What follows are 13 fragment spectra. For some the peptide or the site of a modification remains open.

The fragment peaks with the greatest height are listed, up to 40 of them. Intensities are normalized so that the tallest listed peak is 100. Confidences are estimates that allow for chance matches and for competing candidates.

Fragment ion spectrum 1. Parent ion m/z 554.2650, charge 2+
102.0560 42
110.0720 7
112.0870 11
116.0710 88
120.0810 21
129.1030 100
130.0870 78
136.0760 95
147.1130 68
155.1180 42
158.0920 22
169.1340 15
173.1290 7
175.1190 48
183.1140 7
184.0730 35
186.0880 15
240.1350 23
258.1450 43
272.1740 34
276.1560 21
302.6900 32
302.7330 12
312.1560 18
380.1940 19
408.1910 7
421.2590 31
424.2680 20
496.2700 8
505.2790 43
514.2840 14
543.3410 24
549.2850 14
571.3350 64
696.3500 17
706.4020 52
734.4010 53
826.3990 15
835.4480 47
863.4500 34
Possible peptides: {"RVVS[+79.9663]FYEK": "almost certain"}
Explained peaks: Imm-E at 102.0560 | Imm-R-NH3 at 112.0870 | Imm-F at 120.0810 | y1-H2O at 129.1030 | y1-NH3 at 130.0870 | Imm-Y at 136.0760 | y1 at 147.1130 | y2-H2O at 258.1450 | y2 at 276.1560 | b4-H3PO4 at 424.2680 | precursor-H3PO4²⁺ at 505.2790 | b5-H3PO4 at 571.3350 | b6-H3PO4 at 734.4010 | b7-H3PO4 at 863.4500

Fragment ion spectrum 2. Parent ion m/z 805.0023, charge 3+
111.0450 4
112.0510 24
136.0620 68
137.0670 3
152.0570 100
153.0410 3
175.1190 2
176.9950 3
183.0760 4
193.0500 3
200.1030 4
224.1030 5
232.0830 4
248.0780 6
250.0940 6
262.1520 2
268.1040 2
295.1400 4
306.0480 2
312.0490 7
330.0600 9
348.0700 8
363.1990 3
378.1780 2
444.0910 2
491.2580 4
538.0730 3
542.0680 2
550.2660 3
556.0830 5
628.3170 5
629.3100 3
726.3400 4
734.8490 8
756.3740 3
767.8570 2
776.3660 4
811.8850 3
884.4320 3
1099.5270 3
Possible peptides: {"AQGPS[+79.9663]ATAT[+79.9663]PNSASQQQHQTSR": "more likely than not", "AQGPSAT[+79.9663]AT[+79.9663]PNSASQQQHQTSR": "less likely"}
The peaks do not settle the modification site.
Explained peaks (best match): y1 at 175.1190 | b2-NH3 at 183.0760 | b2 at 200.1030 | y2 at 262.1520 | y3 at 363.1990 | y4 at 491.2580 | y9²⁺ at 550.2660 | y5 at 628.3170 | y13-NH3²⁺ at 726.3400 | y13²⁺ at 734.8490 | y6 at 756.3740 | y14-H3PO4²⁺ at 776.3660 | y15-H3PO4²⁺ at 811.8850 | y7 at 884.4320 | y9 at 1099.5270

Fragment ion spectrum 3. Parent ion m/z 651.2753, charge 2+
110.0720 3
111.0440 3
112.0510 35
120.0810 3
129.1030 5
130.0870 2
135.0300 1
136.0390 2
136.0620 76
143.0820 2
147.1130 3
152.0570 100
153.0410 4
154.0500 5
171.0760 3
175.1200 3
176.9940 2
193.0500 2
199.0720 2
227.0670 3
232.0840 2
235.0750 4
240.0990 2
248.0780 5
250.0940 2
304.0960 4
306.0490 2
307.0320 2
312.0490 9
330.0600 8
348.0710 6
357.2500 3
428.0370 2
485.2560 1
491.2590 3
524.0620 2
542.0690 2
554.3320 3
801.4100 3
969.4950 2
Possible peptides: {"SM[+15.9949]S[+79.9663]VSSEHTIK": "highly likely"}
Explained peaks: Imm-H at 110.0720 | y1-H2O at 129.1030 | y1-NH3 at 130.0870 | y1 at 147.1130 | b2-CH4SO at 171.0760 | b2 at 235.0750 | b3-H3PO4 at 304.0960 | y9-H3PO4²⁺ at 485.2560 | y7 at 801.4100 | y9-H3PO4 at 969.4950

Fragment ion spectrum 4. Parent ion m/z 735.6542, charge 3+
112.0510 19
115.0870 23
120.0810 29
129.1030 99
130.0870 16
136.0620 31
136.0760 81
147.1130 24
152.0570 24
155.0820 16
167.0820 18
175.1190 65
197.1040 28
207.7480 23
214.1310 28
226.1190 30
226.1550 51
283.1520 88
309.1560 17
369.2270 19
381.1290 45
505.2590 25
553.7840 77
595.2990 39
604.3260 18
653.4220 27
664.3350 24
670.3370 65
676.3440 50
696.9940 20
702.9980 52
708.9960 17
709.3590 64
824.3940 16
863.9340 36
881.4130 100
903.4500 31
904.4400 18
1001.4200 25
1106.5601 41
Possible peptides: {"GRS[+79.9663]PGTGPQT[+79.9663]PKGDGSFAATR": "highly likely"}
Explained peaks: Imm-F at 120.0810 | internal PG at 155.0820 | y1 at 175.1190 | b2-NH3 at 197.1040 | b2 at 214.1310 | internal PQ at 226.1190 | internal PK at 226.1550 | b3-H3PO4 at 283.1520 | b3 at 381.1290 | y10²⁺ at 505.2590 | y11²⁺ at 553.7840 | b7-H3PO4 at 595.2990 | precursor-H3PO4³⁺ at 702.9980 | y7 at 709.3590 | y8 at 824.3940 | y18-H3PO4²⁺ at 863.9340 | y9 at 881.4130 | b10-H3PO4 at 1001.4200 | y11 at 1106.5601

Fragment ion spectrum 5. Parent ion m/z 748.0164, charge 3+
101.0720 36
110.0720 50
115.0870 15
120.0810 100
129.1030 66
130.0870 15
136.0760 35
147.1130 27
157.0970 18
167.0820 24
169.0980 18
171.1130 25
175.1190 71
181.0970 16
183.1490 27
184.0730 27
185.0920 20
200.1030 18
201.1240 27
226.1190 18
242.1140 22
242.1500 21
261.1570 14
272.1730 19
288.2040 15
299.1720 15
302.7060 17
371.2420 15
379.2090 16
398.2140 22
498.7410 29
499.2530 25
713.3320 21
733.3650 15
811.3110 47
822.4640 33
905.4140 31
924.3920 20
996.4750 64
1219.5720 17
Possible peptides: {"RTSS[+79.9663]NGQLVGSGIGDYATHGGK": "less likely", "RTS[+79.9663]SNGQLVGSGIGDYATHGGK": "less likely", "RT[+79.9663]SSNGQLVGSGIGDYATHGGK": "less likely"}
The peaks do not settle the modification site.
Explained peaks (best match): Imm-Q at 101.0720 | Imm-H at 110.0720 | y1-H2O at 129.1030 | y1-NH3 at 130.0870 | Imm-Y at 136.0760 | y1 at 147.1130 | y3 at 261.1570 | internal GQL at 299.1720 | y4 at 398.2140 | b7-H3PO4 at 713.3320 | y7 at 733.3650 | b7 at 811.3110 | y9 at 905.4140 | b8 at 924.3920 | y13 at 1219.5720

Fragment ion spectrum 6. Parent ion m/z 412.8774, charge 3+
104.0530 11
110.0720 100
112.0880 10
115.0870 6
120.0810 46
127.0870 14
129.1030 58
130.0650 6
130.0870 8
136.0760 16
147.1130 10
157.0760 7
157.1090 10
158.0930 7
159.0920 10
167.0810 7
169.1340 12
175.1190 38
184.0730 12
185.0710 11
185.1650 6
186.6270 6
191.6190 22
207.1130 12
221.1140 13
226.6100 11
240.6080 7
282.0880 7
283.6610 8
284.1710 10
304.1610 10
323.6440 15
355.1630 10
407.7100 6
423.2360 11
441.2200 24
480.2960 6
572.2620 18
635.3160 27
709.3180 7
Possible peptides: {"VWGMKPDFTR": "highly likely"}
Explained peaks: Imm-M at 104.0530 | Imm-R-NH3 at 112.0880 | Imm-F at 120.0810 | y1-H2O at 157.1090 | y1-NH3 at 158.0930 | Imm-W at 159.0920 | y1 at 175.1190 | y3 at 423.2360 | y5 at 635.3160

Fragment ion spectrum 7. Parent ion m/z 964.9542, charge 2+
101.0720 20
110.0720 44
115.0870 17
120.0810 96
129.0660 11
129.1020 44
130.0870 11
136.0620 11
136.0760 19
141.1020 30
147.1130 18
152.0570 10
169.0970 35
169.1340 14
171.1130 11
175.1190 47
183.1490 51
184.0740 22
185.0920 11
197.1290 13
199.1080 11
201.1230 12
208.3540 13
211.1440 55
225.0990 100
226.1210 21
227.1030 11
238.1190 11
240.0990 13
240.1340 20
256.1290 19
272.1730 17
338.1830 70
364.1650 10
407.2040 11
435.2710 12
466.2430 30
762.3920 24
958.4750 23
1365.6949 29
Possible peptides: {"SHLQPQLS[+79.9663]PSSHDFLR": "highly likely"}
Explained peaks: Imm-Q at 101.0720 | Imm-H at 110.0720 | Imm-F at 120.0810 | y1 at 175.1190 | internal PS at 185.0920 | b2 at 225.0990 | internal QP at 226.1210 | b3 at 338.1830 | y3 at 435.2710 | b4 at 466.2430 | y8 at 958.4750 | y12-H3PO4 at 1365.6949

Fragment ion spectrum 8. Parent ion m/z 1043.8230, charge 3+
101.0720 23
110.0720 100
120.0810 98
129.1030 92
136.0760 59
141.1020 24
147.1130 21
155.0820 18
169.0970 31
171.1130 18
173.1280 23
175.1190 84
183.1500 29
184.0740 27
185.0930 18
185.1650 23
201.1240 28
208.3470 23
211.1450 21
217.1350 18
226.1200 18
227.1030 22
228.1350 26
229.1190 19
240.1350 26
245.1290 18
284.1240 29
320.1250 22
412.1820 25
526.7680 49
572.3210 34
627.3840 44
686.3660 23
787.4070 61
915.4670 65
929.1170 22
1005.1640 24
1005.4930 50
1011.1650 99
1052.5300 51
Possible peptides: {"VFSQTNS[+79.9663]PLRPASASTESHHQTNPASAAR": "less likely", "VFS[+79.9663]QTNSPLRPASASTESHHQTNPASAAR": "less likely", "VFSQT[+79.9663]NSPLRPASASTESHHQTNPASAAR": "less likely", "VFSQTNSPLRPAS[+79.9663]ASTESHHQTNPASAAR": "less likely"}
The peaks do not settle the modification site.
Explained peaks (best match): Imm-Q at 101.0720 | Imm-H at 110.0720 | Imm-F at 120.0810 | internal PA-CO at 141.1020 | internal PA at 169.0970 | y1 at 175.1190 | internal PL-CO at 183.1500 | internal PL at 211.1450 | y10²⁺ at 526.7680 | y6 at 572.3210 | y7 at 686.3660 | y8 at 787.4070 | y9 at 915.4670 | precursor-H3PO4³⁺ at 1011.1650 | y10 at 1052.5300

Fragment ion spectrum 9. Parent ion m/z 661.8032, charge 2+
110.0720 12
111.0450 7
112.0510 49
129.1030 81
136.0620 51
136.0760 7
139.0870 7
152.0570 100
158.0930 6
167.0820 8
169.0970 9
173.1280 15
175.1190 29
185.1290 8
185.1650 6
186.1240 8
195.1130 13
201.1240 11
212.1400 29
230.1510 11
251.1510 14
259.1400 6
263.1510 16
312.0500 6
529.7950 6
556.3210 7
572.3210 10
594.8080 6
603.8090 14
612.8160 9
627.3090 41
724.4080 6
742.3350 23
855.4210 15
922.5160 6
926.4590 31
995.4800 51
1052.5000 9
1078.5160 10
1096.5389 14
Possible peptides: {"KTS[+79.9663]ALDSTYTR": "almost certain"}
Explained peaks: Imm-Y at 136.0760 | y1-NH3 at 158.0930 | y1 at 175.1190 | b2-H2O at 212.1400 | b2 at 230.1510 | y2-NH3 at 259.1400 | precursor-H3PO4²⁺ at 612.8160 | y5 at 627.3090 | y6 at 742.3350 | y7 at 855.4210 | y8 at 926.4590 | y9-H3PO4 at 995.4800

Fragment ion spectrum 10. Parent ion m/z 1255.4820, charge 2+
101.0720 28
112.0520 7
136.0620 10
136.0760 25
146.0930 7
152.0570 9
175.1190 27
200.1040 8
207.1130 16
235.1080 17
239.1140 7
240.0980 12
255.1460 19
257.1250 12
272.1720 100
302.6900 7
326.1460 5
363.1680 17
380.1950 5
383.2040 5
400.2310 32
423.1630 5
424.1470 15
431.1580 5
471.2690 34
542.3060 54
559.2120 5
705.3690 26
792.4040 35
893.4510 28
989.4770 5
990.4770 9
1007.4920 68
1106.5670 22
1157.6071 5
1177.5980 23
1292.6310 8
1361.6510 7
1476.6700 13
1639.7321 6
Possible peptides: {"YAQQS[+79.9663]DYDS[+79.9663]DAVNTSYAAQPR": "highly likely"}
Explained peaks: Imm-Q at 101.0720 | Imm-Y at 136.0760 | y1 at 175.1190 | internal AQ at 200.1040 | a2 at 207.1130 | b2 at 235.1080 | y2-NH3 at 255.1460 | internal QQ at 257.1250 | y2 at 272.1720 | b3 at 363.1680 | y3-NH3 at 383.2040 | y3 at 400.2310 | y4 at 471.2690 | y5 at 542.3060 | y6 at 705.3690 | y7 at 792.4040 | y8 at 893.4510 | y9-H2O at 989.4770 | y9 at 1007.4920 | y10 at 1106.5670 | y11 at 1177.5980 | y12 at 1292.6310 | y13-H3PO4 at 1361.6510 | y14-H3PO4 at 1476.6700 | y15-H3PO4 at 1639.7321

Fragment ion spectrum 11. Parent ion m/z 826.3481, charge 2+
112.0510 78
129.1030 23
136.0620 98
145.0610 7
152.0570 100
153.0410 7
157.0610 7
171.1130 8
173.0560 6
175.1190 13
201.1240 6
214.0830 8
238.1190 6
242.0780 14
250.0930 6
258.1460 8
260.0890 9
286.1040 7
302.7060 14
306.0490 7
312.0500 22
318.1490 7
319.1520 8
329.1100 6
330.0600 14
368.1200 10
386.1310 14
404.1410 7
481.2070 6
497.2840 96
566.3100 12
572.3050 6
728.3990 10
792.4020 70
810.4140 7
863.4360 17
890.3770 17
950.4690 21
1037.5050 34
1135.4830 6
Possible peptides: {"DGSSGLSSAPES[+79.9663]PPQR": "almost certain"}
Explained peaks: a2 at 145.0610 | internal GL at 171.1130 | b2 at 173.0560 | y1 at 175.1190 | internal LS at 201.1240 | b3-H2O at 242.0780 | internal SGL at 258.1460 | b3 at 260.0890 | b4-H2O at 329.1100 | b5-H2O at 386.1310 | b5 at 404.1410 | y8²⁺ at 481.2070 | y4 at 497.2840 | y5-H3PO4 at 566.3100 | y7-H3PO4 at 792.4020 | y8-H3PO4 at 863.4360 | y7 at 890.3770 | y9-H3PO4 at 950.4690 | y10-H3PO4 at 1037.5050 | y10 at 1135.4830

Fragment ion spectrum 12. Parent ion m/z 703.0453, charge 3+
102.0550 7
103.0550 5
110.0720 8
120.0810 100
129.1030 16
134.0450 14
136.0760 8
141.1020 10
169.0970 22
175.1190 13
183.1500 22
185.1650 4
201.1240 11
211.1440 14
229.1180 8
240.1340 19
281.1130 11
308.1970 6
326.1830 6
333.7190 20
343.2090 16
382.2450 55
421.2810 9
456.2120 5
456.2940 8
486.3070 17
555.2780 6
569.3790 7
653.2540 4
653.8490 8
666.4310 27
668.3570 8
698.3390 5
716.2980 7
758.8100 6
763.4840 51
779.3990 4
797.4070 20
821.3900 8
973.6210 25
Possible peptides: {"VLSS[+79.9663]ADLEPAAPLPPLIPAR": "about even", "VLS[+79.9663]SADLEPAAPLPPLIPAR": "about even"}
The peaks do not settle the modification site.
Explained peaks (best match): Imm-E at 102.0550 | internal PA-CO at 141.1020 | internal PA at 169.0970 | y1 at 175.1190 | internal PL-CO at 183.1500 | a2 at 185.1650 | internal LS at 201.1240 | internal PL at 211.1440 | internal DL at 229.1180 | internal PAA at 240.1340 | internal PLP at 308.1970 | y3-NH3 at 326.1830 | y6²⁺ at 333.7190 | y3 at 343.2090 | y7²⁺ at 382.2450 | internal LPPL at 421.2810 | y4 at 456.2940 | b6-H3PO4 at 555.2780 | y5 at 569.3790 | b6 at 653.2540 | y6 at 666.4310 | b7-H3PO4 at 668.3570 | y7 at 763.4840 | b8-H3PO4 at 797.4070 | y9 at 973.6210

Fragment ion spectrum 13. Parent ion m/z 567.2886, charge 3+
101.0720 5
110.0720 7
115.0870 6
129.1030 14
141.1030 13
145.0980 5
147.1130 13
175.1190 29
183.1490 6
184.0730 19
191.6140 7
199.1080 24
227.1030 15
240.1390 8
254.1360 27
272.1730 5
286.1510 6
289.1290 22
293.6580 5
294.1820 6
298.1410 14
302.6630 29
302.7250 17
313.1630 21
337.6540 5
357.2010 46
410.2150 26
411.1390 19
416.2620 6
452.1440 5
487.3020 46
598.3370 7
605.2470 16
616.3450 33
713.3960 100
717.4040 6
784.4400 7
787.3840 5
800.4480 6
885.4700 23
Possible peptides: {"SRS[+79.9663]PPPLTAPEALQR": "highly likely", "S[+79.9663]RSPPPLTAPEALQR": "less likely"}
The peaks do not settle the modification site.
Explained peaks (best match): Imm-Q at 101.0720 | y1 at 175.1190 | internal PE-CO at 199.1080 | internal PE at 227.1030 | b5-H3PO4²⁺ at 254.1360 | y2-NH3 at 286.1510 | internal APE at 298.1410 | b6-H3PO4²⁺ at 302.6630 | b3-H3PO4 at 313.1630 | y6²⁺ at 357.2010 | b4-H3PO4 at 410.2150 | b3 at 411.1390 | y3 at 416.2620 | y4 at 487.3020 | y5-H2O at 598.3370 | b5 at 605.2470 | y5 at 616.3450 | y6 at 713.3960 | b7-H3PO4 at 717.4040 | y7 at 784.4400 | y8 at 885.4700

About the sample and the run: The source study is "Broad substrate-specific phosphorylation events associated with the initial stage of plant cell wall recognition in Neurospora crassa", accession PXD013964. Taxonomy: Neurospora crassa. Peptides were produced with trypsin as the protease. Spectra from Q Exactive.